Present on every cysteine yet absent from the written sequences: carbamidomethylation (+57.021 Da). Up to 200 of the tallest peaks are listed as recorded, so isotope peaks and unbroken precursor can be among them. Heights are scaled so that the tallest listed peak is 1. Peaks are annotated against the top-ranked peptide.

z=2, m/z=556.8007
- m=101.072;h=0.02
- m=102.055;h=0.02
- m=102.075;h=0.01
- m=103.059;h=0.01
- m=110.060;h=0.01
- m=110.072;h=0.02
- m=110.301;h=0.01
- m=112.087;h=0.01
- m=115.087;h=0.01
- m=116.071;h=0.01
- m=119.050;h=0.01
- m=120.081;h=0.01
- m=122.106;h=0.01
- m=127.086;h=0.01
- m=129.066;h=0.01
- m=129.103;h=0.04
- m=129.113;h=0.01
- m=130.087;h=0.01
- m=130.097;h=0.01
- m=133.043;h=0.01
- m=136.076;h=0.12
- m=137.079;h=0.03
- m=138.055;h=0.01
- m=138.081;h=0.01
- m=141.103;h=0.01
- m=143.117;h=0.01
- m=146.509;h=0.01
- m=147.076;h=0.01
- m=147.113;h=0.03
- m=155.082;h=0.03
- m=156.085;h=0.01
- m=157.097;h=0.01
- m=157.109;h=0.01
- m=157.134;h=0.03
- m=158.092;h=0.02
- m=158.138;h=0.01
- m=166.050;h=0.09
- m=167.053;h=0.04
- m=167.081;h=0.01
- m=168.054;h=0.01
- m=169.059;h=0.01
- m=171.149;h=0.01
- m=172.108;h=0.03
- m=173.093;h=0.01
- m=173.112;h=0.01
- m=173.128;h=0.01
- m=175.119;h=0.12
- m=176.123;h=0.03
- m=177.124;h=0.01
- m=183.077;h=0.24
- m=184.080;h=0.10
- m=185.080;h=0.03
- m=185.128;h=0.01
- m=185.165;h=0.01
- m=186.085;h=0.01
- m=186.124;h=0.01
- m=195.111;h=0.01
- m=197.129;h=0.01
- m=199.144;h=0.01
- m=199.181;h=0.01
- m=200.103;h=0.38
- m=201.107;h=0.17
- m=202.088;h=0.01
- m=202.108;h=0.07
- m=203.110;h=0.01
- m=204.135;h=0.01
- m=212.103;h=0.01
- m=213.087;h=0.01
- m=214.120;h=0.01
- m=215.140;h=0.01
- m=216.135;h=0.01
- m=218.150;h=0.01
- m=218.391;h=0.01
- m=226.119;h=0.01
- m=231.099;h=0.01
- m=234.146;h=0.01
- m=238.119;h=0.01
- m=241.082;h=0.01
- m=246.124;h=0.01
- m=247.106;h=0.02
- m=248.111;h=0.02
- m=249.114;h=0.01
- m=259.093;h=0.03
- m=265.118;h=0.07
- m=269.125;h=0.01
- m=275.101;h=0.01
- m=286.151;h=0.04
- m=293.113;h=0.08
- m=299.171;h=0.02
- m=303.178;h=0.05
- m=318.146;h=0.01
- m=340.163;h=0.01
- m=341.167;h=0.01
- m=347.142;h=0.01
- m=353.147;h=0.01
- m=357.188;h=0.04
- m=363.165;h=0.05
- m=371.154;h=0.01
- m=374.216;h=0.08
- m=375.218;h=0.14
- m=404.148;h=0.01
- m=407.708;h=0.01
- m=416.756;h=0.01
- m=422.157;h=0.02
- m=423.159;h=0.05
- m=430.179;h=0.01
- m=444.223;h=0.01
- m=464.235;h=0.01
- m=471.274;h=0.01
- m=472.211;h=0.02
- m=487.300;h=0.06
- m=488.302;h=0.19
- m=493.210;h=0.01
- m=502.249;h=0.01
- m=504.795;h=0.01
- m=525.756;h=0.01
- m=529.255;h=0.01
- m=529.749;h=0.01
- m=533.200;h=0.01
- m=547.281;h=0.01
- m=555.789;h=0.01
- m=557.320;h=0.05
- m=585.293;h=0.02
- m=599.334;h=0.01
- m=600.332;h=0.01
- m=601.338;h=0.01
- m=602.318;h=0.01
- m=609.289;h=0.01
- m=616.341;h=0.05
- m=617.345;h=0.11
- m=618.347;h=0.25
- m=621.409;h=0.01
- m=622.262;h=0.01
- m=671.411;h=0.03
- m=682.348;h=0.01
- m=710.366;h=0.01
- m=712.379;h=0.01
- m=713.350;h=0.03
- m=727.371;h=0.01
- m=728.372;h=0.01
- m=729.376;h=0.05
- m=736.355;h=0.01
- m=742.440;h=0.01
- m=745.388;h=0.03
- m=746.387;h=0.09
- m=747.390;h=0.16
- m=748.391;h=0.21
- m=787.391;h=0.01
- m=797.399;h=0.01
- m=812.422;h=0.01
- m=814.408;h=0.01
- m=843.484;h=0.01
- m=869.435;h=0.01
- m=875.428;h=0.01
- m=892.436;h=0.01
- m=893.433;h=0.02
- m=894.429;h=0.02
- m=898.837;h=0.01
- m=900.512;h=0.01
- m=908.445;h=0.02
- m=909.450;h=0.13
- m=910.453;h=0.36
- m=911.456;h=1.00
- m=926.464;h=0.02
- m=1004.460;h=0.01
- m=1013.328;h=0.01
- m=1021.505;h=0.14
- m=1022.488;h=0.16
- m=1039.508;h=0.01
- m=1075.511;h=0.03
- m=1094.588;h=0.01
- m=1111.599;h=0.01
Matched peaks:
m/z 147.113: y1 +K
m/z 218.150: y2 +A
m/z 671.411: y7
m/z 742.440: y8 +A
m/z 843.484: y9 +T
m/z 900.512: y10 +G
m/z 213.087: b2 +DP
m/z 371.154: b4 +GT
m/z 129.103: y1-H2O
m/z 130.087: y1-NH3
m/z 353.147: b4-H2O
Sequences that fit:
- DPGTAPSAVVAK, 0.55
- RGSRGGSGPPGK, 0.05
Different peptides fit this precursor.
Observed mass: 1111.587 Da

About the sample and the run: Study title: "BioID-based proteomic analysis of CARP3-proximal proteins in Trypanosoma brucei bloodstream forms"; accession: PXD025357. The material is from Trypanosoma brucei. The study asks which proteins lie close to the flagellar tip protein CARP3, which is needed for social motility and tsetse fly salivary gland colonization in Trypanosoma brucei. Recorded for this sample: material: cells; time: bloodstream form. Enzyme used for proteolysis: trypsin. Instrument for these spectra: Q Exactive. Fragments with a clear isotope pattern were recalculated as singly charged ions.